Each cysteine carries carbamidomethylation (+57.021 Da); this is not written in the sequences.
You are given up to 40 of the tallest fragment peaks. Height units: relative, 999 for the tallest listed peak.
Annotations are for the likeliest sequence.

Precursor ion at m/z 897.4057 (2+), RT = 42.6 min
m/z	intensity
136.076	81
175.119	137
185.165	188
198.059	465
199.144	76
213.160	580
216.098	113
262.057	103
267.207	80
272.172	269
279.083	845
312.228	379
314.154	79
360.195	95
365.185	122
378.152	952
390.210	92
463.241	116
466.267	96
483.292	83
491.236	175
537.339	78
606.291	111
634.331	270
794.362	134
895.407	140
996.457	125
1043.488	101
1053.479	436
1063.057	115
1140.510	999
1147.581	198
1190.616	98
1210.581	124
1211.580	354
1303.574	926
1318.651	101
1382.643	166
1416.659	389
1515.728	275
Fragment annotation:
175.119 y1+
390.210 y3+
634.331 y5+
794.362 y6+
895.407 y7+
996.457 y8+
1053.479 y9+
1140.510 y10+
1303.574 y11+
1416.659 y12+
1515.728 y13+
279.083 b2+
378.152 b3+
491.236 b4+
314.154 b3-CH4SO+
463.241 a4+
185.165 internal VL-CO
213.160 internal VL
216.098 internal SQ
360.195 internal M[+15.9949]VL
136.076 Imm-Y
Hits:
  MM[+15.9949]VLYSGTTCPFSQR - 75%
  M[+15.9949]MVLYSGTTCPFSQR - 25%
Organism: Cupriavidus necator

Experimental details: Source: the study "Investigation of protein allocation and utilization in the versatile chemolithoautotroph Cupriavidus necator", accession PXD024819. The biological material was derived from Cupriavidus necator H16. Bead-beating lysis in urea/TEAB, DTT reduction, chloroacetamide alkylation, Lys-C and trypsin digestion, SPE cleanup; nanoLC C18 (50 cm) 90 min gradient on Q Exactive HF, data-dependent top-8 acquisition, label-free. Conditions of this sample: strain: H16 (DSM 428); genome: GCA_000009285.2; material: whole cells; setting: chemostat steady state; medium: minimal medium, ammonium limitation (fructose carbon source); dilution rate: 0.25 per hour. The digesting enzyme was trypsin. Peptides were fragmented with HCD and the spectra were recorded on Q Exactive HF.